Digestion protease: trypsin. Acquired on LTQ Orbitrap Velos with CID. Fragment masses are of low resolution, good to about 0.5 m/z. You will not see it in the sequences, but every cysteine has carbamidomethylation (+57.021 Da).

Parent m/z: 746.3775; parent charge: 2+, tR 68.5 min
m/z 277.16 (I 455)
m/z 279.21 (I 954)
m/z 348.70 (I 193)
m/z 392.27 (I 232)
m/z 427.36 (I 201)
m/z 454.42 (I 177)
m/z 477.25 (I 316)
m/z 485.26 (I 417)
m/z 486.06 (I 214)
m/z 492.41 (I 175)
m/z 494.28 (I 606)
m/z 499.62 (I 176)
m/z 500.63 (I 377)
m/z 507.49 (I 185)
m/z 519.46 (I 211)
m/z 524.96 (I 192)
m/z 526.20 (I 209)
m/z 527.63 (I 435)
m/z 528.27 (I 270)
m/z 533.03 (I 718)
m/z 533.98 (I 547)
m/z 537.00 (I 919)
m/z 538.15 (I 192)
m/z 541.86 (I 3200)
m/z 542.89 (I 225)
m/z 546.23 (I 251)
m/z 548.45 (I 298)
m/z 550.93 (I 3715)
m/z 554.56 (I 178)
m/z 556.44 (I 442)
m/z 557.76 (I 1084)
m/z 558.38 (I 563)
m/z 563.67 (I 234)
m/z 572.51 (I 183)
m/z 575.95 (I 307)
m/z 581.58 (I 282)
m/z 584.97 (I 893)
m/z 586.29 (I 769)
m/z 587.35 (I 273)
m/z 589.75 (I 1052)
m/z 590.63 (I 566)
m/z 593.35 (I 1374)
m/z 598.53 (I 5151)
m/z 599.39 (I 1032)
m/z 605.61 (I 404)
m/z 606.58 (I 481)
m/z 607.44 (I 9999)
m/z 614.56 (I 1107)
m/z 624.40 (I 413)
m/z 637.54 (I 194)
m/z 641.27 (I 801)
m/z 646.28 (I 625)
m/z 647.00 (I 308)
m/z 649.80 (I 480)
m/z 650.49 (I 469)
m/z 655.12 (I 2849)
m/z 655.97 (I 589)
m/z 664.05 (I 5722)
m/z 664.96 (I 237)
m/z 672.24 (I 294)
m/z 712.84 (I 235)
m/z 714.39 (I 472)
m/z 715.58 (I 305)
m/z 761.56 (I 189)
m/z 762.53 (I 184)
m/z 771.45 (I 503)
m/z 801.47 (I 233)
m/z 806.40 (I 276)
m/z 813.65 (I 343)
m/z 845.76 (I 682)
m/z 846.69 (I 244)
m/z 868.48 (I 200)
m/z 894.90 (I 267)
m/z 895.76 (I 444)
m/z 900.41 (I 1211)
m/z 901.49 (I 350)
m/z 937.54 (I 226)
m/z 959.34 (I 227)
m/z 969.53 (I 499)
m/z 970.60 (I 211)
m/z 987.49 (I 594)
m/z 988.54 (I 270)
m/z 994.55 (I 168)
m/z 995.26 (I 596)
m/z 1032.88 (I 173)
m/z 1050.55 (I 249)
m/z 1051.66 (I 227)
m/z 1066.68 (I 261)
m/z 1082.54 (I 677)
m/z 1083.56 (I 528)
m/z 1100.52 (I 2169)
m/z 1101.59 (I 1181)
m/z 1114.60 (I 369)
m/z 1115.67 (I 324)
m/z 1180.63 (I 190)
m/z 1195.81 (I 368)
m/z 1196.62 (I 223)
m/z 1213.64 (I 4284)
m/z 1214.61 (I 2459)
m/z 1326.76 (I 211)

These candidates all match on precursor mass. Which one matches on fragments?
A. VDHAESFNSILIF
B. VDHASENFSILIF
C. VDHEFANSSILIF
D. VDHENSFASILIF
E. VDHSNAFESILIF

The peptide is VDHSNAFESILIF (E). Matched ions (b and y): 11 for A, 11 for B, 12 for C, 11 for D and 14 for E.

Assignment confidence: 0.99
Explained peaks:
279.21,y2
392.27,y3
868.48,y7
624.40,b6
771.45,b7
900.41,b8
987.49,b9
1100.52,b10
550.93,b10 2+
1213.64,b11
607.44,b11 2+
1326.76,b12
664.05,b12 2+
969.53,b9-H2O
1082.54,b10-H2O
541.86,b10-H2O 2+
598.53,b11-H2O 2+
901.49,b8 13C
970.60,b9-H2O 13C
988.54,b9 13C
1101.59,b10 13C
1214.61,b11 13C